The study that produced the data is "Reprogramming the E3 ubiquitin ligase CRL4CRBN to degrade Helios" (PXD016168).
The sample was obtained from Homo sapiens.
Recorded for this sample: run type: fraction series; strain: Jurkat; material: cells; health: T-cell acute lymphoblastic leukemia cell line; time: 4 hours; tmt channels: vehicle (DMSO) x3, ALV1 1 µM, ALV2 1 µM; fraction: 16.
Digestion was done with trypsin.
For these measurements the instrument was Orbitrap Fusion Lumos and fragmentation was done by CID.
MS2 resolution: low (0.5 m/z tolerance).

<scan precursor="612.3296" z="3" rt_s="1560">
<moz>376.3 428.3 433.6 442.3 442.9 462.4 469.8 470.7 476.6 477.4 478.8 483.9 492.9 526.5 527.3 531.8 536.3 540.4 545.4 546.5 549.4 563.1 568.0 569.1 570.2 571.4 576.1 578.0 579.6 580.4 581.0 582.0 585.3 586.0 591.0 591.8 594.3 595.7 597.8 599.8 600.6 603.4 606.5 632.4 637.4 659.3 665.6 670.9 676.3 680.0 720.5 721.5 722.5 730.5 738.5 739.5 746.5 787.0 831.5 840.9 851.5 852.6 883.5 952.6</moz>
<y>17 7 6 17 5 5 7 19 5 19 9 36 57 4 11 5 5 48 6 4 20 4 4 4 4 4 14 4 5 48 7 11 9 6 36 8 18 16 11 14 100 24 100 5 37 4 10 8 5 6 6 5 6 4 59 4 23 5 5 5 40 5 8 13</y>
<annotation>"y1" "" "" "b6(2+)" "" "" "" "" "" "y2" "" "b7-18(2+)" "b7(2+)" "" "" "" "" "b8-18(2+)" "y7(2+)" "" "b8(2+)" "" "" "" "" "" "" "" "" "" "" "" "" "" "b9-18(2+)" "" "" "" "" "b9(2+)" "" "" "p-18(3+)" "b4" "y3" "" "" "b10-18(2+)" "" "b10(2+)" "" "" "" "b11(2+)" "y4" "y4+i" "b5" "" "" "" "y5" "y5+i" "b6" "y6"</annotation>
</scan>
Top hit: (tmt)-DSTVNHTLTC(cam)TK(tmt) - high
Mass error: +0.5 ppm; Share of listed intensity explained: 57%; Protein match: Isoform 2 of Galectin-8 (LGALS8, O00214-2); Location: 205-216; Observed mass: 1833.967 Da; Order taken from the database: D1-V4